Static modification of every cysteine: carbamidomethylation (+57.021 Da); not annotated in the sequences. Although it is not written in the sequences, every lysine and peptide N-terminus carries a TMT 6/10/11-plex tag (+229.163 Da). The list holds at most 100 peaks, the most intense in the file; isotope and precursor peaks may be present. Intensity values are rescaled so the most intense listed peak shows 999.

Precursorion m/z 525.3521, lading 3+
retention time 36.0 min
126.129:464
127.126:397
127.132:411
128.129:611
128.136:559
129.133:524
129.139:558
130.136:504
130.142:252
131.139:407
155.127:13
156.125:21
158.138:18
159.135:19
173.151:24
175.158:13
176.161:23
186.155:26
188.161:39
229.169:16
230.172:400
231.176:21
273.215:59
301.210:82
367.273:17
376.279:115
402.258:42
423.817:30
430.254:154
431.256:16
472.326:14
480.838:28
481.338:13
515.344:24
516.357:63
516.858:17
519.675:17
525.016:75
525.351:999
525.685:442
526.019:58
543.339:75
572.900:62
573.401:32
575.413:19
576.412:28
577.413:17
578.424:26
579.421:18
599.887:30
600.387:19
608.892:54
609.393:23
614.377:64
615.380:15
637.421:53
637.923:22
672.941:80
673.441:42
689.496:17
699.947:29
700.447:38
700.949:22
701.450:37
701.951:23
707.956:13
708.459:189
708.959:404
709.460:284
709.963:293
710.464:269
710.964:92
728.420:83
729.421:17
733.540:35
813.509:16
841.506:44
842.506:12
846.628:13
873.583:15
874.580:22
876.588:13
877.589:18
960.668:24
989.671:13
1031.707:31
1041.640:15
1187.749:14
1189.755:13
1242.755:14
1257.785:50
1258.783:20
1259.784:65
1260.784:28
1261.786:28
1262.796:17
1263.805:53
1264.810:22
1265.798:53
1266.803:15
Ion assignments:
  126.129 reporter
  127.126 reporter
  127.132 reporter
  128.129 reporter
  128.136 reporter
  129.133 reporter
  129.139 reporter
  130.136 reporter
  130.142 reporter
  131.139 reporter
  230.172 cleaved tag
  231.176 cleaved tag M+1
  273.215 a1
  301.210 b1
  367.273 y2++
  376.279 y1
  402.258 a2
  423.817 y3++
  430.254 b2
  431.256 b2 M+1
  472.326 y4-NH3++
  480.838 y4++
  481.338 y4++ M+1
  515.344 a3
  516.357 y5++
  516.858 y5++ M+1
  519.675 parent-NH3+++
  525.351 parent+++
  525.685 parent+++ M+1
  526.019 parent+++ M+2
  543.339 b3
  572.900 y6++
  573.401 y6++ M+1
  599.887 b7++
  600.387 b7++ M+1
  614.377 b4
  615.380 b4 M+1
  637.421 y7++
  637.923 y7++ M+1
  728.420 b5
  729.421 b5 M+1
  733.540 y2
  813.509 a6
  841.506 b6
  842.506 b6 M+1
  846.628 y3
  960.668 y4
  1031.707 y5
Assignment: AEIANIKK (confident)
Mods: only the fixed ones | Molecular formula: C63[13C]12H131N14[15N]3O18 | Calculated mass: 1573.0172 Da | Share of listed intensity explained: 74% | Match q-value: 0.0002 | Protein: Keratin, type II cytoskeletal 1b (Krt77, Q6IFZ6) | Measured neutral mass: 1573.034 Da

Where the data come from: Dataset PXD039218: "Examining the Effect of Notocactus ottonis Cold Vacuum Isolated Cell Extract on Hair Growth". Topical application of a cactus (Notocactus ottonis) cell extract, minoxidil (positive control) or vehicle was tested for hair growth in mice. Back skin was sampled at 1, 2 and 3 weeks for TMT-based proteomics. Protein cleavage by trypsin. Precursors were fragmented using HCD; instrument: Q Exactive.